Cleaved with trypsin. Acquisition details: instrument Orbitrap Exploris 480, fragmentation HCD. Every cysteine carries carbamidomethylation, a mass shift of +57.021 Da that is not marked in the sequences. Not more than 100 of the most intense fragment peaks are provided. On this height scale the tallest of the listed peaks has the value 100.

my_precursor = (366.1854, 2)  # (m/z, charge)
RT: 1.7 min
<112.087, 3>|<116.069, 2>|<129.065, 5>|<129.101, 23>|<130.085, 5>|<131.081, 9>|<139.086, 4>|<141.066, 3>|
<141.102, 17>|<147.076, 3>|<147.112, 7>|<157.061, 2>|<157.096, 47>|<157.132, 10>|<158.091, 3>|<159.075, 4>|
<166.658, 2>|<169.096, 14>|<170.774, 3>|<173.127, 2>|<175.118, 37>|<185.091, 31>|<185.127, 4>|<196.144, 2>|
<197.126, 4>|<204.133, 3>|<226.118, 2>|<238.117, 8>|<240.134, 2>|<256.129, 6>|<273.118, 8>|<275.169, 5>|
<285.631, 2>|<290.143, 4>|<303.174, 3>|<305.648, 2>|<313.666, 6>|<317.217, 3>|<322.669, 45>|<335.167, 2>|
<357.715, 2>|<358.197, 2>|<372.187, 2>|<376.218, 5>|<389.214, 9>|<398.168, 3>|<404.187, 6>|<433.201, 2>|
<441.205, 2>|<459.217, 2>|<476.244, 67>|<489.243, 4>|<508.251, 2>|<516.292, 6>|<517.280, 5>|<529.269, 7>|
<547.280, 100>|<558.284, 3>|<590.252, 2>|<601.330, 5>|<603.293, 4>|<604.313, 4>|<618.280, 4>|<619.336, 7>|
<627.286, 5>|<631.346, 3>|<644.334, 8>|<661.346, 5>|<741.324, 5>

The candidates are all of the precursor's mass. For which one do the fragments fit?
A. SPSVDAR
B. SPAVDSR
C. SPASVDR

Result: C, SPASVDR.

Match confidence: very strong, 99%
Explained peaks:
112.087: imm R-NH3
131.081: int AS-CO
141.066: int AS-H2O
141.102: int PA-CO
157.096: a2
158.091: y1-NH3
159.075: int AS
169.096: int PA
175.118: y1
185.091: b2
238.117: b3-H2O
256.129: b3
273.118: y2-NH3
290.143: y2
313.666: y6-H2O(2+)
322.669: y6(2+)
372.187: y3-NH3
389.214: y3
459.217: y4-NH3
476.244: y4
529.269: y5-H2O
547.280: y5
644.334: y6